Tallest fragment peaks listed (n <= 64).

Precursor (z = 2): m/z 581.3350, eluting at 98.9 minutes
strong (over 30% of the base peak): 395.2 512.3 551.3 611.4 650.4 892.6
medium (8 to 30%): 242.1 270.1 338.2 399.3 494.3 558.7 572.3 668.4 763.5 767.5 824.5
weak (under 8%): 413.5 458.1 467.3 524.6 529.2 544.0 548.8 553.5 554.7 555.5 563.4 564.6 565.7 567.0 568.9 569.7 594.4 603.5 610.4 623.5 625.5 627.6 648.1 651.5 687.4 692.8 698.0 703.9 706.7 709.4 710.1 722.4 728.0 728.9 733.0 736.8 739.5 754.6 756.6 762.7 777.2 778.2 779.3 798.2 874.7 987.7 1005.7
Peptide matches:
1. (+57.02)-VLELVGVGYR | 0.90
PTMs: carbamidomethylation on the N-terminus
Calculated monoisotopic mass: 1160.6554 Da
Precursor error: +0.1 ppm
Matched intensity: 81%
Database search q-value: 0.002
Taxon: Staphylococcus aureus
Precursor neutral mass: 1160.655 Da
Order not shown by the fragments: Y9-R10
Fragment matches: y(2) = 338.2, y(3) = 395.2, y(5) = 551.3, y(6) = 650.4, y(7) = 763.5, y(8) = 892.6, y(9) = 1005.7, b(2) = 270.1, b(3) = 399.3, b(4) = 512.3, b(5) = 611.4, b(6) = 668.4, b(7) = 767.5, b(8) = 824.5, a(2) = 242.1, a(7) = 739.5, y(4) or b(4)-H2O = 494.3, precursor-H2O++ = 572.3, y(6) M+1 = 651.5

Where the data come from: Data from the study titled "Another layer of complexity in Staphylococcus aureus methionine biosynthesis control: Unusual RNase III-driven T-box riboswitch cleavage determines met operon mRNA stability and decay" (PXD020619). Biological source: Staphylococcus aureus subsp. aureus str. Newman. The protease here was trypsin. The experiment used CID for fragmentation. Fragments were measured at unit resolution, so match them within 0.5 m/z.